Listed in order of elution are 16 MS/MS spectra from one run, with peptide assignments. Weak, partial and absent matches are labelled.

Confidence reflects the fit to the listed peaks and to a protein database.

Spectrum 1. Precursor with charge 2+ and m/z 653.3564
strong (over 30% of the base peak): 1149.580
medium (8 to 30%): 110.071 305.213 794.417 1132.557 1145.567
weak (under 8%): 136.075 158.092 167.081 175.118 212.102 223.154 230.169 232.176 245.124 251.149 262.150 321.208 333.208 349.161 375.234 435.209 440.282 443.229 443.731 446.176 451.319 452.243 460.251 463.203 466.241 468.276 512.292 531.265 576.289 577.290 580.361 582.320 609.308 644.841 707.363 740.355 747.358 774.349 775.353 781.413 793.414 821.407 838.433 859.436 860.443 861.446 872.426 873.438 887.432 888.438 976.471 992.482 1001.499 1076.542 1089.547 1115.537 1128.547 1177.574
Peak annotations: 175.12 = y1; 262.15 = y2; 375.23 = y3; 512.29 = y4; 468.28 = b1; 582.32 = b3; 793.41 = b5; 158.09 = y1-NH3; 245.12 = y2-NH3; 609.31 = y5-NH3; 440.28 = a1; 110.07 = H immonium; 136.08 = Y immonium; 305.21 = whole tag; 794.42 = b5 M+1
ID: (tmtpro)-YGGPNHISR picked at isotope +1, fairly high
Bond coverage: 6 of 8 | Order taken from the database: P4-N5

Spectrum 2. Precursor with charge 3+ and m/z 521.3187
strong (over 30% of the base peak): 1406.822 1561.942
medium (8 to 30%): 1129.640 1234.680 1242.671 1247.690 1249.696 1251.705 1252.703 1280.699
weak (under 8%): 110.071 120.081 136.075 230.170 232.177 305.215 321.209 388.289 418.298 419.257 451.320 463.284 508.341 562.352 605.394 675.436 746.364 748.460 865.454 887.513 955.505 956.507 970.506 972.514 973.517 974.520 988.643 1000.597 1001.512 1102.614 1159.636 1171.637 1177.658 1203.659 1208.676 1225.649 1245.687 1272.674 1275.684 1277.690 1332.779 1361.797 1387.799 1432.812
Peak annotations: 451.32 = y1; 887.51 = y5; 1000.60 = y6; 463.28 = b2; 562.35 = b3; 675.44 = b4; 1561.94 = parent; 305.22 = whole tag
ID: (tmtpro)-GTVLALTEK(tmtpro) with a sodium ion in place of a proton (+21.982 Da); the site is not settled, low

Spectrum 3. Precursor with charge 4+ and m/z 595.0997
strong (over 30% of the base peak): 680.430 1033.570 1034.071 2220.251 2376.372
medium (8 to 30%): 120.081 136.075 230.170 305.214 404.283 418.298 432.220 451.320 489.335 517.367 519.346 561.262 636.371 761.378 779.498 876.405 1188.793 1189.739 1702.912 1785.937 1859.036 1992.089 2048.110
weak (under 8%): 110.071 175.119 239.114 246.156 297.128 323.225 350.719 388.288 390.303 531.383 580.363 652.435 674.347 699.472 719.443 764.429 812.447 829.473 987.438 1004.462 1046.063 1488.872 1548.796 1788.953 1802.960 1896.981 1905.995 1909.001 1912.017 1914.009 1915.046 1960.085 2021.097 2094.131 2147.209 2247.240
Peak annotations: 451.32 = y1; 580.36 = y2; 1960.09 = y14; 418.30 = b1; 517.37 = b2; 390.30 = a1; 305.21 = whole tag
ID: (tmtpro)-IVEQERAAQQLRAEK(tmtpro), very low; (tmtpro)-LTPEEEEILNK(tmtpro)K(tmtpro) and a sodium ion in place of a proton (+21.982 Da), position not fixed by the fragments, very low
Another sequence also explains some of the peaks.

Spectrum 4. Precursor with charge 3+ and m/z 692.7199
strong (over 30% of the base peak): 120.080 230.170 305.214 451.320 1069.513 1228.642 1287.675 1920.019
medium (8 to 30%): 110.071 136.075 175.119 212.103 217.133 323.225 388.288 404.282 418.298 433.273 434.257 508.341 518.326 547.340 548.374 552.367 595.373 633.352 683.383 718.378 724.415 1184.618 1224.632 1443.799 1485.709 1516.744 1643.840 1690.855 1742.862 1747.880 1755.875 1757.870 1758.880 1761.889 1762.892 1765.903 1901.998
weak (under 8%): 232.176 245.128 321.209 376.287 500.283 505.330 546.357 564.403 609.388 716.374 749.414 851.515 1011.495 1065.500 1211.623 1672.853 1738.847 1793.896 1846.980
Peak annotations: 451.32 = y1; 508.34 = y2; 609.39 = y3; 851.52 = y5; 1443.80 = y10; 1672.85 = y12; 404.28 = b1; 518.33 = b2; 633.35 = b3; 376.29 = a1; 305.21 = whole tag
ID: (tmtpro)-VNDTIQIDLETGK(tmtpro), carrying a sodium ion in place of a proton (+21.982 Da) at an undetermined site, low

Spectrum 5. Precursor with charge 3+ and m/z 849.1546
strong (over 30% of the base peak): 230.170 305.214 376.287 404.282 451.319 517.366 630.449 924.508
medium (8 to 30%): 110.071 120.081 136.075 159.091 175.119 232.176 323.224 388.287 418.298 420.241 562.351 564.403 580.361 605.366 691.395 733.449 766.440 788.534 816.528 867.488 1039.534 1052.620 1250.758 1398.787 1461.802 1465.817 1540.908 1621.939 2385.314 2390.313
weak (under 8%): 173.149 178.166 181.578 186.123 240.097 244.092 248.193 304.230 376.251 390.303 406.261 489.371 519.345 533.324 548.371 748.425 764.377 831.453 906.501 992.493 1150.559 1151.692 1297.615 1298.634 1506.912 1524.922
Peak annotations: 451.32 = y1; 580.36 = y2; 766.44 = y3; 867.49 = y4; 924.51 = y5; 1039.53 = y6; 1297.62 = y8; 404.28 = b1; 517.37 = b2; 630.45 = b3; 816.53 = b4; 1506.91 = b7; 1621.94 = b8; 562.35 = y2-H2O; 748.43 = y3-H2O; 906.50 = y5-H2O; 1150.56 = y7-H2O; 376.29 = a1; 489.37 = a2; 788.53 = a4; 691.40 = internal-K(tmtpro)EE; 159.09 = W immonium; 305.21 = whole tag
ID: (tmtpro)-VIIWK(tmtpro)EEN(deam)GTWEK(tmtpro), high
Mass error: +0.4 ppm | Bond coverage: 11 of 12 | Order taken from the database: none

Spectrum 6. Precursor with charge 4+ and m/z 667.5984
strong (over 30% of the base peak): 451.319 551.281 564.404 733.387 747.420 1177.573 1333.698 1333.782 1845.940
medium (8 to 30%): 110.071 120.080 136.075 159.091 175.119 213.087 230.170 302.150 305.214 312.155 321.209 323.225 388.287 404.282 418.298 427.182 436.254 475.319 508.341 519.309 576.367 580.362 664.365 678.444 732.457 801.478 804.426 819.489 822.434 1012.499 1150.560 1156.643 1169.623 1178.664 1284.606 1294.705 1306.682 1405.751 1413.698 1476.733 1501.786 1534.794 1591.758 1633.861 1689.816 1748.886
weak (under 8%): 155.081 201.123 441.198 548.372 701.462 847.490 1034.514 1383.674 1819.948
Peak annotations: 451.32 = y1; 564.40 = y2; 678.44 = y3; 1169.62 = y7; 1306.68 = y8; 1405.75 = y9; 1534.79 = y10; 1633.86 = y11; 1748.89 = y12; 1845.94 = y13; 436.25 = b1; 551.28 = b2; 664.37 = b3; 822.43 = b5; 1034.51 = b7; 733.39 = b4-H2O; 804.43 = b5-H2O; 155.08 = internal-GP; 201.12 = internal-IS; 213.09 = internal-PD; 312.16 = internal-PDV; 441.20 = internal-PDVE; 110.07 = H immonium; 159.09 = W immonium; 305.21 = whole tag
ID: (tmtpro)-MDISAPDVEVHGPEWNLK(tmtpro) and a sodium ion in place of a proton (+21.982 Da), position not fixed by the fragments, fairly high

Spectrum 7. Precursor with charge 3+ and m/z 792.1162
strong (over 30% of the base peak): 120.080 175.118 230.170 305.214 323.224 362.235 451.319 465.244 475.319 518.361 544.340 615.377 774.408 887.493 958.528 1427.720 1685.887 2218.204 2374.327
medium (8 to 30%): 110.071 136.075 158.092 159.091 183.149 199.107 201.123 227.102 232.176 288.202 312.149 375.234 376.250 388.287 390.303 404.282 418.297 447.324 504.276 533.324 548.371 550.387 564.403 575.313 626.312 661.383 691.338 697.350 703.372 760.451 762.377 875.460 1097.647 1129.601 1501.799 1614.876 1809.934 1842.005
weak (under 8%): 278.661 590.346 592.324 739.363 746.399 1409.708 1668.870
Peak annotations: 451.32 = y1; 564.40 = y2; 1097.65 = y7; 1501.80 = y11; 1614.88 = y12; 1842.01 = y15; 418.30 = b1; 533.32 = b2; 590.35 = b3; 661.38 = b4; 760.45 = b5; 390.30 = a1; 2374.33 = parent; 305.21 = whole tag
ID: (tmtpro)-IDGAVISESTPIAETIK(tmtpro) with a sodium ion in place of a proton (+21.982 Da); the site is not settled, low

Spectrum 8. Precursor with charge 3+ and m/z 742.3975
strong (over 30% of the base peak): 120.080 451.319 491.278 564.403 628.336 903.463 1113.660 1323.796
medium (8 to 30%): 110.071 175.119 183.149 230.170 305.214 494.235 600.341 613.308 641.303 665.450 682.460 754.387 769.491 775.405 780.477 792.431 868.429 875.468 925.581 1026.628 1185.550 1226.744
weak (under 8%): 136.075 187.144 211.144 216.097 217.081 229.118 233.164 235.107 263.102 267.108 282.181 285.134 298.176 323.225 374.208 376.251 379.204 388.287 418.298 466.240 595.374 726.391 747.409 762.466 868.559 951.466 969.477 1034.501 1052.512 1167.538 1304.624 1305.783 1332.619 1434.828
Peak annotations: 451.32 = y1; 564.40 = y2; 665.45 = y3; 780.48 = y4; 494.24 = b4; 641.30 = b5; 754.39 = b6; 868.43 = b7; 969.48 = b8; 1185.55 = b10; 1332.62 = b11; 762.47 = y4-H2O; 951.47 = b8-H2O; 1052.51 = b9-H2O; 1167.54 = b10-H2O; 466.24 = a4; 613.31 = a5; 726.39 = a6; 1304.62 = a11; 110.07 = H immonium; 120.08 = F immonium; 305.21 = whole tag
ID: LNEHFLNTTDFLDTIK(tmtpro), high
Mass error: +0.3 ppm | Bond coverage: 11 of 15 | Order taken from the database: L1-H4, T9-D10

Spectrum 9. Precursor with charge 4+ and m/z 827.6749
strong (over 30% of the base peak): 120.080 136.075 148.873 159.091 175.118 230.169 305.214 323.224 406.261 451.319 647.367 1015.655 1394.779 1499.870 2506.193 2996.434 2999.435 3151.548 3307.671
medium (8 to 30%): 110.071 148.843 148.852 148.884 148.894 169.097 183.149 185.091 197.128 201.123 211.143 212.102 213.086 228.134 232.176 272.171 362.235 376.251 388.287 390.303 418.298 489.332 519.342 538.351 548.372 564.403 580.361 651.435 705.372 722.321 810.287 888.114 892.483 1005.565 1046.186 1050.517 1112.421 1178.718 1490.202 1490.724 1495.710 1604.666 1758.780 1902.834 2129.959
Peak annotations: 175.12 = y1; 272.17 = y2; 1015.66 = y6; 1178.72 = y7; 362.24 = b1; 647.37 = b4; 1758.78 = b13; 1902.83 = b15; 2129.96 = b17; 3307.67 = parent; 136.08 = Y immonium; 159.09 = W immonium; 305.21 = whole tag
ID: (tmtpro)-GGLDWC(cam)NAGWLSDGSVQYPITK(tmtpro)PR and a sodium ion in place of a proton (+21.982 Da), position not fixed by the fragments, low

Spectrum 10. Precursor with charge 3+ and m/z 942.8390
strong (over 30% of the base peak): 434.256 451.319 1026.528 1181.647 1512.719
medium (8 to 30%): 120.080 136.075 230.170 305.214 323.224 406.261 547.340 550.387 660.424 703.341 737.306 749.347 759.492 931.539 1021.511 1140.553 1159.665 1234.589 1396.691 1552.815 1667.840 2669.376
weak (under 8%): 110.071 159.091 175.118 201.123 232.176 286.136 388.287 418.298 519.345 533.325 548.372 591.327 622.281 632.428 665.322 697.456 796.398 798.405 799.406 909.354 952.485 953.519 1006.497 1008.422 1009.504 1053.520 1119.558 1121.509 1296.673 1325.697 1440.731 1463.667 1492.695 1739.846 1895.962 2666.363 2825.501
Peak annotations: 451.32 = y1; 550.39 = y2; 697.46 = y3; 1159.67 = y7; 1296.67 = y8; 1895.96 = y14; 434.26 = b1; 547.34 = b2; 660.42 = b3; 759.49 = b4; 931.54 = b6; 1667.84 = b13; 406.26 = a1; 519.35 = a2; 632.43 = a3; 120.08 = F immonium; 136.08 = Y immonium; 305.21 = whole tag
ID: (tmtpro)-EILVGDVGQTVDDPYTTFVK(tmtpro), carrying a sodium ion in place of a proton (+21.982 Da) at an undetermined site, fairly high

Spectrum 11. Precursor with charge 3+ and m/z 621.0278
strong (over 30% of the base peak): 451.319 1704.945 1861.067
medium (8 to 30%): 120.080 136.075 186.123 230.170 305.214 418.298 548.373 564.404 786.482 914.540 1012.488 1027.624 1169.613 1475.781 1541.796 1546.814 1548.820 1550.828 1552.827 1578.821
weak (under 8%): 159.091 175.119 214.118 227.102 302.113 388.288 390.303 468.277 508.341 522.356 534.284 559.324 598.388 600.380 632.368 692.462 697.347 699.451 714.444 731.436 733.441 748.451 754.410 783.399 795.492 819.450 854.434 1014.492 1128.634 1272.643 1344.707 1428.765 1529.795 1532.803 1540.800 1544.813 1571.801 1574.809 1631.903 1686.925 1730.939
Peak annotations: 451.32 = y1; 564.40 = y2; 692.46 = y4; 1128.63 = y7; 1344.71 = y9; 418.30 = b1; 733.44 = b4; 1169.61 = b7; 390.30 = a1; 1861.07 = parent; 159.09 = W immonium; 305.21 = whole tag
ID: (tmtpro)-LVSELWDAGIK(tmtpro) plus a sodium ion in place of a proton (+21.982 Da), site not determined, fairly high

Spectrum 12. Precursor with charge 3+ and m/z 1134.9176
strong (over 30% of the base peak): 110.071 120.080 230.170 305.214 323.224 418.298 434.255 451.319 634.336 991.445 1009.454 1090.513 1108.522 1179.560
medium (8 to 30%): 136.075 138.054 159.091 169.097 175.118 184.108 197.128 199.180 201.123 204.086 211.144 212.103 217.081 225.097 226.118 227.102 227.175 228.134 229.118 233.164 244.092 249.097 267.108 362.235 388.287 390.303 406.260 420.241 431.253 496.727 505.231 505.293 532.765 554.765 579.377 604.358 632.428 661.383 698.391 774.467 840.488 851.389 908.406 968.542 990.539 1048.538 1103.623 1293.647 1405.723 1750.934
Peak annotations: 451.32 = y1; 579.38 = y2; 840.49 = y4; 968.54 = y6; 434.26 = b1; 505.29 = b2; 634.34 = b3; 851.39 = b5; 908.41 = b6; 1009.45 = b7; 1108.52 = b8; 1179.56 = b9; 1405.72 = b11; 991.45 = b7-H2O; 1090.51 = b8-H2O; 406.26 = a1; 199.18 = internal-LL-CO; 201.12 = internal-TV; 225.10 = internal-HS; 227.18 = internal-LL; 244.09 = internal-DGA; 249.10 = internal-EH-H2O; 267.11 = internal-EH; 110.07 = H immonium; 120.08 = F immonium; 305.21 = whole tag
ID: (tmtpro)-EAEGC(cam)GTVALLLEHSFELGDGANFQK(tmtpro) picked at isotope +2, high
Bond coverage: 13 of 25 | Order taken from the database: G4-C5, L12-D20, G21-A22, N23-F24

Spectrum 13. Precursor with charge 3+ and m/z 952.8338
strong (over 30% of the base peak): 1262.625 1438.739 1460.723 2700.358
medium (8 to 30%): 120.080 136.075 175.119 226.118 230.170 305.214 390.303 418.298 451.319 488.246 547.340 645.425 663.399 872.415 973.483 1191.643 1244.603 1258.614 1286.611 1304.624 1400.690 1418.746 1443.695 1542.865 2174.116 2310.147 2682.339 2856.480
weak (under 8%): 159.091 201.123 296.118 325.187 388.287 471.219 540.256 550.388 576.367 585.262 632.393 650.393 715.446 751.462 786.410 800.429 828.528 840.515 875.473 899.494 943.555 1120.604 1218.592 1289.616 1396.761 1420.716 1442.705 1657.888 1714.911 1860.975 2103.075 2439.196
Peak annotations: 175.12 = y1; 488.25 = y4; 786.41 = y7; 899.49 = y8; 1438.74 = y12; 2310.15 = y19; 2439.20 = y20; 418.30 = b1; 547.34 = b2; 1418.75 = b9; 471.22 = y4-NH3; 585.26 = y5-NH3; 840.52 = b5-H2O; 390.30 = a1; 2856.48 = parent; 325.19 = internal-LNP; 540.26 = internal-PQWQ; 120.08 = F immonium; 136.08 = Y immonium; 159.09 = W immonium; 305.21 = whole tag
ID: (tmtpro)-IEPLTFYLDPQWQLALNPSER plus a sodium ion in place of a proton (+21.982 Da), site not determined, low

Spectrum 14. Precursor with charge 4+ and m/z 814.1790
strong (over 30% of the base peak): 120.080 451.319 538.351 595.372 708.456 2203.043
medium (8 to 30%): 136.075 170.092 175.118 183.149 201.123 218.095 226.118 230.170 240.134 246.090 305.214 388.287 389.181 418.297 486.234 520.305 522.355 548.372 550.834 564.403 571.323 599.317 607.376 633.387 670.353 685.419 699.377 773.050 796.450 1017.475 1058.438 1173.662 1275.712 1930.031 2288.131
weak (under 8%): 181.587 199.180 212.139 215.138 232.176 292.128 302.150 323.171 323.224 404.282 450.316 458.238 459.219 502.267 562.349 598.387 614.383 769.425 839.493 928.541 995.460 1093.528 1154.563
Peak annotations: 451.32 = y1; 538.35 = y2; 595.37 = y3; 708.46 = y4; 839.49 = y5; 1930.03 = y17; 520.31 = b2; 633.39 = b3; 796.45 = b4; 1154.56 = b7; 2203.04 = b19; 136.08 = Y immonium; 305.21 = whole tag
ID: (tmtpro)-TNLYQDDAVTGEAAGLALGLVMLGSK(tmtpro) + a calcium ion in place of two protons (+37.947 Da) (site open), low

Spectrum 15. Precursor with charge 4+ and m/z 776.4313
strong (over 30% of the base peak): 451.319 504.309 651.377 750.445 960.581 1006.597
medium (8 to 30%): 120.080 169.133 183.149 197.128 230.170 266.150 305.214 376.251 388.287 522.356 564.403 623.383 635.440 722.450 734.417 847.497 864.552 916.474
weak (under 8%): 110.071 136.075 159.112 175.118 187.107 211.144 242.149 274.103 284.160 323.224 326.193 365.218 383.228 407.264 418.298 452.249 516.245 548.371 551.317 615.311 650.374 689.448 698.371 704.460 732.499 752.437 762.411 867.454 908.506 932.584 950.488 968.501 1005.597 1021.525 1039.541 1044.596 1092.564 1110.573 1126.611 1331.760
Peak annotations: 451.32 = y1; 376.25 = b1; 504.31 = b2; 651.38 = b3; 1039.54 = b7; 762.41 = b11²⁺; 1021.53 = b7-H2O; 623.38 = a3; 516.25 = internal-C(cam)IEI; 120.08 = F immonium; 305.21 = whole tag
ID: (tmtpro)-AQFAESTQRLSERNC(cam)IEIVNK(tmtpro) picked at isotope +1, very low; (tmtpro)-AQFAESTQRLSERNC(cam)IEIVN(deam)K(tmtpro), very low
Either deamidation, or the instrument picked a heavier isotope.

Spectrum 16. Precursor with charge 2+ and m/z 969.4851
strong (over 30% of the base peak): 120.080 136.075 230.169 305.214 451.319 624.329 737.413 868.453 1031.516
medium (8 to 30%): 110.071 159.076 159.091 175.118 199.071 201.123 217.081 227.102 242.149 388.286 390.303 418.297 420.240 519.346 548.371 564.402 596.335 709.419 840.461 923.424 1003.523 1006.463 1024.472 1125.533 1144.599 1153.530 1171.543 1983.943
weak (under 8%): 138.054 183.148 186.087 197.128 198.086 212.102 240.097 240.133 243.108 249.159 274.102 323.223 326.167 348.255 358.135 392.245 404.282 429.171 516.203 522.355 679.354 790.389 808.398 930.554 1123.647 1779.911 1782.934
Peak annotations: 420.24 = b1; 624.33 = b3; 737.41 = b4; 868.45 = b5; 1031.52 = b6; 1144.60 = b7; 392.25 = a1; 596.34 = a3; 709.42 = a4; 840.46 = a5; 1003.52 = a6; 159.08 = internal-SA; 186.09 = internal-NA; 201.12 = internal-LS; 243.11 = internal-GNA; 274.10 = internal-SAD; 358.14 = internal-ADGN; 120.08 = F immonium; 136.08 = Y immonium; 305.21 = whole tag
ID: (tmtpro)-DGFLMYLLSADGNAF, medium

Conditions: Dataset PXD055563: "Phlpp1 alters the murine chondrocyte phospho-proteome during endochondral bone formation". The sample was obtained from Mus musculus. Conditions of this sample: material: chondrocytes; extract: total protein (unenriched); fraction: 01. Proteolytic enzyme: trypsin. What were the spectra measured on? Orbitrap Fusion Lumos.